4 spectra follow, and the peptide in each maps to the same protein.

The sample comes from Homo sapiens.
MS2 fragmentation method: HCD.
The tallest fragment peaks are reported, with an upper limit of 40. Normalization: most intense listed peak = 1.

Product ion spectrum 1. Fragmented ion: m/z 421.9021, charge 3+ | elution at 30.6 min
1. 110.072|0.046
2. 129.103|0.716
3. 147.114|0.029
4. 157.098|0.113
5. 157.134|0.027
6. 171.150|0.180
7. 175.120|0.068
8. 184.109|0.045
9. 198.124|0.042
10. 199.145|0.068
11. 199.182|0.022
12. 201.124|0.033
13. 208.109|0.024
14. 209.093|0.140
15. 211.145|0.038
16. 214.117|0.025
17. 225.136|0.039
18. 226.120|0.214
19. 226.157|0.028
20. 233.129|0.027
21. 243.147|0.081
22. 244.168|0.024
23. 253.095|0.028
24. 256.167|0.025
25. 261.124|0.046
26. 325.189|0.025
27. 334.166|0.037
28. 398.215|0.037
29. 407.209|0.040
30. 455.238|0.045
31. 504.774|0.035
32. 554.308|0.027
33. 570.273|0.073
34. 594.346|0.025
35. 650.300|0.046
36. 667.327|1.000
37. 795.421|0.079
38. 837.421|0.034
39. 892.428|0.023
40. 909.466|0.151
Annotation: {"y1 +R": 175.12, "y3 +MT": 407.21, "y4 +Y": 570.27, "y5 +P": 667.33, "y5(2+)": 334.17, "y6 +K": 795.42, "y6(2+)": 398.22, "y7 +N": 909.47, "y7(2+)": 455.24, "y8(2+) +V": 504.77, "y9(2+) +V": 554.31, "b1 +(carb)-I": 157.10, "b2 +V": 256.17, "y5-NH3": 650.30, "a1": 129.10, "int(VV-CO)": 171.15, "int(VV)": 199.15, "int(KP)": 226.16, "int(PY-CO)": 233.13, "int(NK)": 243.15, "int(PY)": 261.12}
Leading candidate: (carb)-IVVNKPYMTR - almost certain

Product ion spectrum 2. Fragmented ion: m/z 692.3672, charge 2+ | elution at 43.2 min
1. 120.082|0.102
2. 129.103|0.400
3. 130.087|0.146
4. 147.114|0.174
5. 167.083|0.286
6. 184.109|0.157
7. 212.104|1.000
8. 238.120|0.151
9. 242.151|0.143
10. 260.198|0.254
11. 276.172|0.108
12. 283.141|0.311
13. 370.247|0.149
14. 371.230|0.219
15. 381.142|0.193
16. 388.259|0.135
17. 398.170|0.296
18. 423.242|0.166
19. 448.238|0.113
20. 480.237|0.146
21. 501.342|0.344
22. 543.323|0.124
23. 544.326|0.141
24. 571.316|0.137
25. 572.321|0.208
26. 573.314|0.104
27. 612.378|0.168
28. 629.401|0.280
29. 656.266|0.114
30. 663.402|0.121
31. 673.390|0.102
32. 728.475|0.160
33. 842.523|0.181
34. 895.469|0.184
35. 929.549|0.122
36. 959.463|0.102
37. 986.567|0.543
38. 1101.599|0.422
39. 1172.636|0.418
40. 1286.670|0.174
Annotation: {"y1 +K": 147.11, "y2 +L": 260.20, "y3 +Q": 388.26, "y4 +L": 501.34, "y5 +Q": 629.40, "y6 +V": 728.48, "y7 +N": 842.52, "y8 +S": 929.55, "y9 +G": 986.57, "y10 +N(deam)": 1101.60, "y11 +A": 1172.64, "y12 +N": 1286.67, "b2 +PN": 212.10, "b3 +A": 283.14, "b4 +N(deam)": 398.17, "b7 +GSN": 656.27, "y1-H2O": 129.10, "y1-NH3": 130.09, "y3-H2O": 370.25, "y3-NH3": 371.23, "y5-NH3": 612.38, "b4-NH3": 381.14, "a2": 184.11, "int(QL)": 242.15}
Leading candidate: PNAN(deam)GSNVQLQLK - almost certain

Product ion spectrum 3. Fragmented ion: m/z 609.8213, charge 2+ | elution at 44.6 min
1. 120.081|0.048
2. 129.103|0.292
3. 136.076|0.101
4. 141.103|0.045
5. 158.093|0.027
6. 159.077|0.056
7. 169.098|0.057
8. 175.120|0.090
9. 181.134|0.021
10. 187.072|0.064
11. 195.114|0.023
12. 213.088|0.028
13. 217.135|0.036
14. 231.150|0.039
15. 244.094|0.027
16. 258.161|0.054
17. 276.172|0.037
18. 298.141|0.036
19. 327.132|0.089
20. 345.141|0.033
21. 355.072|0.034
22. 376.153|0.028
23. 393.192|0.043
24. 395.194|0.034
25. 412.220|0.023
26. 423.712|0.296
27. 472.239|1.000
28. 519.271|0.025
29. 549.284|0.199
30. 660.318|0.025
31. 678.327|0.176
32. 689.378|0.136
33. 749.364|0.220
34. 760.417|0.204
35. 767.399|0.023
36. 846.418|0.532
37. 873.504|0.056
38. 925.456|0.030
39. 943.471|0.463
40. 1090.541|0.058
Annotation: {"y1 +R": 175.12, "y3 +SM": 393.19, "y5 +GV": 549.28, "y6 +E": 678.33, "y7 +A": 749.36, "y8 +P": 846.42, "y8(2+)": 423.71, "y9 +P": 943.47, "y9(2+)": 472.24, "y10 +F": 1090.54, "b2 +KF": 276.17, "y1-NH3": 158.09, "y6-H2O": 660.32, "y9-H2O": 925.46, "b2-H2O": 258.16, "int(PA-CO)": 141.10, "int(EG-CO)": 159.08, "int(PA)": 169.10, "int(EG)": 187.07, "int(PP)": 195.11, "int(PAE)": 298.14, "int(PPAE)": 395.19, "immonium F": 120.08}
Leading candidate: KFPPAEGVSMR - almost certain

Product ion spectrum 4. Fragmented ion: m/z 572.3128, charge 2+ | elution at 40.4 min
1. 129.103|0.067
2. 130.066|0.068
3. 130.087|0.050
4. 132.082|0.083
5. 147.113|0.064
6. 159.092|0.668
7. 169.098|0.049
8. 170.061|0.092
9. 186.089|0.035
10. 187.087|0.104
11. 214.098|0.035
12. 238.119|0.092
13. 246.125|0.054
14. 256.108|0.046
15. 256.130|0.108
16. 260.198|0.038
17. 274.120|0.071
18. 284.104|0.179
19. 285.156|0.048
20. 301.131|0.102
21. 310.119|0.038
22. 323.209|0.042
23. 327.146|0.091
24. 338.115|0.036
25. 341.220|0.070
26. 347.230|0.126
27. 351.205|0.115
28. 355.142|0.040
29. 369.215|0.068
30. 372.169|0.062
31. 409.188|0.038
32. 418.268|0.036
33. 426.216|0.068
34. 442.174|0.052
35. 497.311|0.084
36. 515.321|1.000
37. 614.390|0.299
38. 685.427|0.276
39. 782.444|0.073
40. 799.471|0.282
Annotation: {"y1 +K": 147.11, "y2 +I": 260.20, "y3 +S": 347.23, "y4 +A": 418.27, "y5 +P": 515.32, "y6 +V": 614.39, "y7 +A": 685.43, "y8 +N": 799.47, "y1-H2O": 129.10, "y1-NH3": 130.09, "y5-H2O": 497.31, "y8-NH3": 782.44, "b3-H2O": 327.15, "b4-NH3": 442.17, "int(PA)": 169.10, "int(NA)": 186.09, "int(PAS-H2O)": 238.12, "int(SW-CO)": 246.13, "int(SW-H2O)": 256.11, "int(PAS)": 256.13, "int(SW)": 274.12, "int(NAV)": 285.16, "int(WN)": 301.13, "int(PASI)": 369.22, "int(WNA)": 372.17, "immonium W": 159.09}
Leading candidate: ASWNAVPASIK - almost certain

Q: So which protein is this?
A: Transmembrane protease serine 11B (TMPRSS11B, Q86T26).

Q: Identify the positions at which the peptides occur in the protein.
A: PNANGSNVQLQLK (104-116), KFPPAEGVSMR (118-128), ASWNAVPASIK (144-154), IVVNKPYMTR (242-251).

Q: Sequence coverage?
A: Sequence coverage is 11% (45 of 416 residues).